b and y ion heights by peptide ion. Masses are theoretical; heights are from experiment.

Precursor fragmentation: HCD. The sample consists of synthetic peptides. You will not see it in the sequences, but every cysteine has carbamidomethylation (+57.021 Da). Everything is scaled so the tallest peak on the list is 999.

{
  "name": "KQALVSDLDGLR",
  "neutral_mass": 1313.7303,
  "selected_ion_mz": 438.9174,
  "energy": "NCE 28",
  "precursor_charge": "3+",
  "peaks": [[855.493,20,"b8"],[775.394,280,"y7"],[742.409,569,"b7"],[688.362,230,"y6"],[627.382,50,"b6"],[573.336,370,"y5"],[540.350,350,"b5"],[460.251,999,"y4"],[441.282,490,"b4"],[388.201,20,"y7^2"],[371.708,10,"b7^2"],[345.224,689,"y3"],[328.198,80,"b3"],[314.195,30,"b6^2"],[288.203,30,"y2"],[287.171,60,"y5^2"],[270.679,20,"b5^2"],[257.161,40,"b2"],[175.119,100,"y1"]]
}

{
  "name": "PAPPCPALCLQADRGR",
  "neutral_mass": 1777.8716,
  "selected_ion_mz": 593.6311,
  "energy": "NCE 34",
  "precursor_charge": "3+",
  "peaks": [[1256.653,15,"y11"],[975.479,15,"y8"],[841.417,61,"y15^2"],[805.898,348,"y14^2"],[757.372,923,"y13^2"],[708.845,333,"y12^2"],[628.830,999,"y11^2"],[580.304,76,"y10^2"],[544.785,45,"y9^2"],[488.243,30,"y8^2"],[388.242,91,"y3"],[232.140,30,"y2"],[194.624,61,"y3^2"],[175.119,76,"y1"],[169.097,182,"b2"]]
}

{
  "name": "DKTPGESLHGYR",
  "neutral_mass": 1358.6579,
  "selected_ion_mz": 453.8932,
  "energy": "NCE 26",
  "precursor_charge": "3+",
  "peaks": [[918.443,40,"y8"],[861.421,10,"y7"],[732.379,30,"y6"],[645.347,10,"y5"],[558.775,370,"y10^2"],[532.263,100,"y4"],[508.251,999,"y9^2"],[499.251,40,"b5"],[459.725,90,"y8^2"],[431.214,20,"y7^2"],[395.204,120,"y3"],[366.693,40,"y6^2"],[345.177,180,"b3"],[338.182,10,"y2"],[323.177,10,"y5^2"],[266.635,110,"y4^2"],[244.129,280,"b2"],[175.119,20,"y1"]]
}